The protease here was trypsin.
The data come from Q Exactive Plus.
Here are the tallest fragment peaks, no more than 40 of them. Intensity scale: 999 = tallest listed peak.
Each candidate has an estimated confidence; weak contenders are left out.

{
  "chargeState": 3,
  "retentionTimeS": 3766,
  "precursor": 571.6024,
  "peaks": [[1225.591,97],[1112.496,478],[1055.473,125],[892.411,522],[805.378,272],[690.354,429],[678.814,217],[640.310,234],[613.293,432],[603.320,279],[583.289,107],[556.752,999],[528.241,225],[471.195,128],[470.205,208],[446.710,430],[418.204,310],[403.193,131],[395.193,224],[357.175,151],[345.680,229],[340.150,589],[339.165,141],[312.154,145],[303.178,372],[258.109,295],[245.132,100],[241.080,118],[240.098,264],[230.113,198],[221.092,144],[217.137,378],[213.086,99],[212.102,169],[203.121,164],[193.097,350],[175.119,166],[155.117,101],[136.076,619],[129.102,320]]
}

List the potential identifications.
QEVMIGYSDSGKDAGR
Probability correct: 99%
Lower-ranked matches: -

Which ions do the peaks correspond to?
136.076 is imm(Y), 175.119 is y1, 193.097 is int. GY-CO, 217.137 is int. MI-CO, 221.092 is int. GY, 230.113 is a2, 240.098 is b2-H2O, 241.080 is b2-NH3, 245.132 is int. MI, 258.109 is b2, 303.178 is y3, 339.165 is b3-H2O, 340.150 is b3-NH3, 345.680 is y7(2+), 357.175 is b3, 403.193 is y8(2+), 418.204 is y4, 446.710 is y9(2+), 470.205 is b4-H2O, 471.195 is b4-NH3, 528.241 is y10(2+), 556.752 is y11(2+), 583.289 is b5-H2O, 603.320 is y6, 613.293 is y12(2+), 640.310 is b6-H2O, 678.814 is y13(2+), 690.354 is y7, 805.378 is y8, 892.411 is y9, 1055.473 is y10, 1112.496 is y11, 1225.591 is y12